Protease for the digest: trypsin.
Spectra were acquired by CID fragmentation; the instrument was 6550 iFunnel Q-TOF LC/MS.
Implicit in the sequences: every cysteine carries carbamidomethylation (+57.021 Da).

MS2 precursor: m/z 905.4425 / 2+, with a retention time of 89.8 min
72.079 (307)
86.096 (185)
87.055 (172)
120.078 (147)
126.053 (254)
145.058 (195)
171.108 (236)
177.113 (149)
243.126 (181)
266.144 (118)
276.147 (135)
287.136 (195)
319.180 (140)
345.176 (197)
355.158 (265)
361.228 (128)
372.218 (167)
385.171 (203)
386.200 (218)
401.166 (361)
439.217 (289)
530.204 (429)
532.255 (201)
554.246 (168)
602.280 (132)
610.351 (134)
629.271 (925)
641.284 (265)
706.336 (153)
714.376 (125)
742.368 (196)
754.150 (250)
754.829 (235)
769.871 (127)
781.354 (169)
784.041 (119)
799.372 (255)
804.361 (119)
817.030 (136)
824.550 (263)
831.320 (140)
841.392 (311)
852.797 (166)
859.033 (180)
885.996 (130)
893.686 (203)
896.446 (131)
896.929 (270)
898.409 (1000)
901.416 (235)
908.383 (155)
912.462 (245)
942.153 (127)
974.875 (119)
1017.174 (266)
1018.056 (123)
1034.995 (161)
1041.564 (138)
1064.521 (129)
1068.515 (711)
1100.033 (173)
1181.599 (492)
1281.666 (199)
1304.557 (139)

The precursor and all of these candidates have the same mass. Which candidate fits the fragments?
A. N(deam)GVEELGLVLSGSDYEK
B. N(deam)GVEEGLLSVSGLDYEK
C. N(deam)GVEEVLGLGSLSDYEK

C
Per candidate, the matched b and y ions number 8 for A, 5 for B and 14 for C.

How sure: 98%
Assigned peaks:
439.217 → y3
554.246 → y4
641.284 → y5
841.392 → y7
898.409 → y8
1068.515 → y10
1181.599 → y11
769.871 → y14^2
401.166 → b4
530.204 → b5
629.271 → b6
742.368 → b7
799.372 → b8
912.462 → b9
781.354 → b8-H2O
145.058 → a2
896.446 → p-H2O^2
896.929 → p-NH3^2
345.176 → GSLS internal
72.079 → V immonium
86.096 → L/I immonium